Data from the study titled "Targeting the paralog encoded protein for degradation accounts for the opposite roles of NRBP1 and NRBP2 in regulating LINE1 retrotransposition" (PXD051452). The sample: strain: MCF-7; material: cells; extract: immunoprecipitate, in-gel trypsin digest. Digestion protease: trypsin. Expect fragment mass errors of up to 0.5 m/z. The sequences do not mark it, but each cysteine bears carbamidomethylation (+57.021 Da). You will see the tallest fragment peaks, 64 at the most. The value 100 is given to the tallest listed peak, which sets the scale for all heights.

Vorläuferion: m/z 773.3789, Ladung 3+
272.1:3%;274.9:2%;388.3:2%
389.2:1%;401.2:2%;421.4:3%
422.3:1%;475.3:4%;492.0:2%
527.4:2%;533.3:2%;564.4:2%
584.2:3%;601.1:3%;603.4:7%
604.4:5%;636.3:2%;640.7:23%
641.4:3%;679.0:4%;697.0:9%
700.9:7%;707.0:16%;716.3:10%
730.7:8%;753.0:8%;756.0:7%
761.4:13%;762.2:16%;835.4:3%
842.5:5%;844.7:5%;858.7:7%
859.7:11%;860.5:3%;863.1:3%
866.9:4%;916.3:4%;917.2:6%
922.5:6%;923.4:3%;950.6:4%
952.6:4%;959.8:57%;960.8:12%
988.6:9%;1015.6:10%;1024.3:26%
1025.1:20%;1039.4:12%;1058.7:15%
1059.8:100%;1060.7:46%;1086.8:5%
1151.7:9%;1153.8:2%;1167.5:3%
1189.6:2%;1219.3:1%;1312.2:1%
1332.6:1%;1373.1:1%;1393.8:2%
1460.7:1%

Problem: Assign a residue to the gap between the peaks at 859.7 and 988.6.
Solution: Delta = 128.9; match: glutamate (E) (residue mass 129.0).

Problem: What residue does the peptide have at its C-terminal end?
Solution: Lysine [K].

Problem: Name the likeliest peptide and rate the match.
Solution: AEAESM[Oxidation]YQIKYEE[Methyl]LQSLAGK (confidence 85%)

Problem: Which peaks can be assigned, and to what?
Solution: b3 272.1, y4 388.3, b4 401.2, y5 475.3, b10 2+ 584.2, y6 603.4, y11 2+ 640.7, y12 2+ 697.0, y18 3+ 707.0, y7 716.3, b12 2+ 730.7, b14 2+ 858.7, y8 859.7, y15 2+ 916.3, b15 2+ 922.5, y16-H2O 2+ 950.6, y16 2+ 959.8, y9 988.6, y17 2+ 1024.3, b9 1039.4, y18 2+ 1059.8, b19 2+ 1086.8, y10 1151.7, b10 1167.5

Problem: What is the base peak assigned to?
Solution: The identity of the m/z 1059.8 peak is y18 2+: the last 18 residues (AESMYQIKYEELQSLAGK), charge 2+.

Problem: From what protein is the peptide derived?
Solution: Keratin, type II cytoskeletal 8 (KRT8, P05787), residues 276 to 295.